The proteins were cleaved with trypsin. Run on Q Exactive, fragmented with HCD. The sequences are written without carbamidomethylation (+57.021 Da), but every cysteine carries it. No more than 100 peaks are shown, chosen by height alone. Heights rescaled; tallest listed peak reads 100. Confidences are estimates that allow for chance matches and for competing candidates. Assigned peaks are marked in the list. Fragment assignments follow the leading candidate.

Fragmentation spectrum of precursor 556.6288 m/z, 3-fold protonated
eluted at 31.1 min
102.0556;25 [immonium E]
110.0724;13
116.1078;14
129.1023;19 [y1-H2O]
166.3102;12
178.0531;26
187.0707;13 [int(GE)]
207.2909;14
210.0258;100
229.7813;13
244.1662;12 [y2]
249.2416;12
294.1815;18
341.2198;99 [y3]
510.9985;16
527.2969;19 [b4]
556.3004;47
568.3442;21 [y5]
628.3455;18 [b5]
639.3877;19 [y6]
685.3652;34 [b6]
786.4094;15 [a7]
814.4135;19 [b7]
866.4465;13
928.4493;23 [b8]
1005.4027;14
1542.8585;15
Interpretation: RQELTGENTAVQPPK
Confidence: 0.99
Also possible: none
Calculated monoisotopic mass: 1666.8638 Da | Precursor error: +0.4 ppm | Matched intensity: 51% | Bond coverage: 9 of 14 | Precursor neutral mass: 1666.865 Da | Order not fixed by the main ion series: R1-L4, V11-Q12, P14-K15